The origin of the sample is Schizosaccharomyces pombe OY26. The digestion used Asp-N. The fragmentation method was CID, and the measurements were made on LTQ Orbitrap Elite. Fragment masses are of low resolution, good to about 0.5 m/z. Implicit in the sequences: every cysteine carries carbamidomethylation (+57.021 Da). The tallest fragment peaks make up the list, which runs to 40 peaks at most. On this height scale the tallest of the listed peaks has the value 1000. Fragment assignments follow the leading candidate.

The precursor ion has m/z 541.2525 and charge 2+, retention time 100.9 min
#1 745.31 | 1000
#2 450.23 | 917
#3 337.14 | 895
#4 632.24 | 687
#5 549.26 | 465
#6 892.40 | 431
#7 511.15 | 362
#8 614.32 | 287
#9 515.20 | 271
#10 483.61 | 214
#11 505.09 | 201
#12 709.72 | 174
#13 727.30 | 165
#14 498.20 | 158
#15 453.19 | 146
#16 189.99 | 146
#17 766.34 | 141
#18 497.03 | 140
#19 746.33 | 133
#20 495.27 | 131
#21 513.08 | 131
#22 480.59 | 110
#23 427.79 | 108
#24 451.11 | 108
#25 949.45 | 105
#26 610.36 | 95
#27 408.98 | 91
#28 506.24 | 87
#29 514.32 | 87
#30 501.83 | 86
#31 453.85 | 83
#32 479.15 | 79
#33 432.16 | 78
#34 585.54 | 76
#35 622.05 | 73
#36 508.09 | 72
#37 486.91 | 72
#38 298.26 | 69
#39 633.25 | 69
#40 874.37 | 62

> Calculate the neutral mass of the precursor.
Using (m/z − 1.00728) × 2, the mass is 1080.490 Da.

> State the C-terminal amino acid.
Residue: asparagine (N).

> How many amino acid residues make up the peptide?
Number of residues: 10.

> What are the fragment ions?
mz,ion
745.31,b7
450.23,y4
337.14,y3
632.24,b6
549.26,y5
892.40,b8
614.32,b6-H2O
515.20,b5-H2O
727.30,b7-H2O
189.99,y2
766.34,y7
746.33,b7 iso1
451.11,y4 iso1
949.45,b9
432.16,y4-H2O
298.26,b3-H2O
633.25,b6 iso1
874.37,b8-H2O

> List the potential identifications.
- DTVGCVLFGN (0.99)

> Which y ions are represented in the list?
y2, y3, y4, y5 and y7.

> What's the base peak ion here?
You are looking at b7 at m/z 745.31, which corresponds to the first 7 residues (DTVGCVL), charge 1+.